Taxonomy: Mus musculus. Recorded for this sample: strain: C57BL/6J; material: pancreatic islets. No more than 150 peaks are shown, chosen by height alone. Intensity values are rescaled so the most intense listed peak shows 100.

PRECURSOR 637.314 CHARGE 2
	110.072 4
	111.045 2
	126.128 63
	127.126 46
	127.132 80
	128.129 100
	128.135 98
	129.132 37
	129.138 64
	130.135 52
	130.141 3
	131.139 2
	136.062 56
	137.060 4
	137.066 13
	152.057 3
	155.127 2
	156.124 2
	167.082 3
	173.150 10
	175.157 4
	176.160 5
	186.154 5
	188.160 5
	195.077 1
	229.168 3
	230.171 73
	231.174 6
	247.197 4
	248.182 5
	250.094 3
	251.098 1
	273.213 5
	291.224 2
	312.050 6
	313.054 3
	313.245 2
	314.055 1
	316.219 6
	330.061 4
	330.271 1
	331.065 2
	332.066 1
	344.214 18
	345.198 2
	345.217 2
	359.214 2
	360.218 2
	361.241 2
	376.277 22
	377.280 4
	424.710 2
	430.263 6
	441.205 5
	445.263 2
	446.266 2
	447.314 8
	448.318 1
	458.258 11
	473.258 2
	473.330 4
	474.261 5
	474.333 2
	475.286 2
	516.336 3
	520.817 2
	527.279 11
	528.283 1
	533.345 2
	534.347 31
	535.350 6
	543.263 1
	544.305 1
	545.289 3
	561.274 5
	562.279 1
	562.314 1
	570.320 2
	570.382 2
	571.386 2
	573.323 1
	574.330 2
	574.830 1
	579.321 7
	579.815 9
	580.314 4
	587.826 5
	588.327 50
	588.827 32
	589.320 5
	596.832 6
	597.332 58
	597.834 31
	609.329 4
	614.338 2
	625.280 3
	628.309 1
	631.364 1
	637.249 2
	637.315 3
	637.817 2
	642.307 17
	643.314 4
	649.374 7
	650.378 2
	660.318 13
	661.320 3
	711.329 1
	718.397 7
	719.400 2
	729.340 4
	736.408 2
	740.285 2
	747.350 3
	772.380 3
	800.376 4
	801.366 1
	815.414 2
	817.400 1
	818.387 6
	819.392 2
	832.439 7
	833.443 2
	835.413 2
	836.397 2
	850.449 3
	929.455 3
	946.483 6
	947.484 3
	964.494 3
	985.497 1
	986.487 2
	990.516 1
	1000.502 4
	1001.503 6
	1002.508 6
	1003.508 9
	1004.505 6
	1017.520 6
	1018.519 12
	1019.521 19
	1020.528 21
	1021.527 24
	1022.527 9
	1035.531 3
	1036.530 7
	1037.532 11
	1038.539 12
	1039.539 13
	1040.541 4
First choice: (tmt)-NNS(ph)DSAK(tmt) (0.99)
Elemental formula: C43[13C]8H87N12[15N]2O21P
Monoisotopic mass: 1272.6117 Da
Protein match: Adhesion G-protein coupled receptor G1 (Adgrg1, Q8K209)
Position in protein: 668-674
Taxon: Mus musculus
Precursor neutral mass: 1272.613 Da
Order taken from the database: none
Peak labels: 128.13 = reporter | 128.14 = reporter | 127.13 = reporter | 230.17 = tag ion | 129.14 = reporter | 126.13 = reporter | 130.14 = reporter | 588.33 = parent-H3PO4++ | 127.13 = reporter | 129.13 = reporter | 588.83 = parent-H3PO4++ M+1 | 534.35 = y3+ | 376.28 = y1+ | 344.21 = b1+ | 642.31 = b4-H3PO4+ | 458.26 = b2+ | 527.28 = b3-H3PO4+ | 447.31 = y2+ | 718.40 = y5-H3PO4+ | 832.44 = y6-H3PO4+ | 649.37 = y4+ | 430.26 = a2+ | 316.22 = a1+ | 231.17 = tag ion M+1 | 535.35 = y3+ M+1 | 589.32 = parent-H3PO4++ M+2 | 729.34 = b5-H3PO4+ | 800.38 = b6-H3PO4+ | 377.28 = y1+ M+1 | 643.31 = b4-H3PO4+ M+1 | 637.32 = parent++ | 130.14 = reporter | 516.34 = y3-H2O+ | 833.44 = y6-H3PO4+ M+1 | 131.14 = reporter | 719.40 = y5-H3PO4+ M+1 | 637.82 = parent++ M+1 | 740.29 = b4+ | 650.38 = y4+ M+1 | 345.22 = b1+ M+1 | 528.28 = b3-H3PO4+ M+1 | 631.36 = y4-H2O+ | 448.32 = y2+ M+1 | 628.31 = parent-H2O++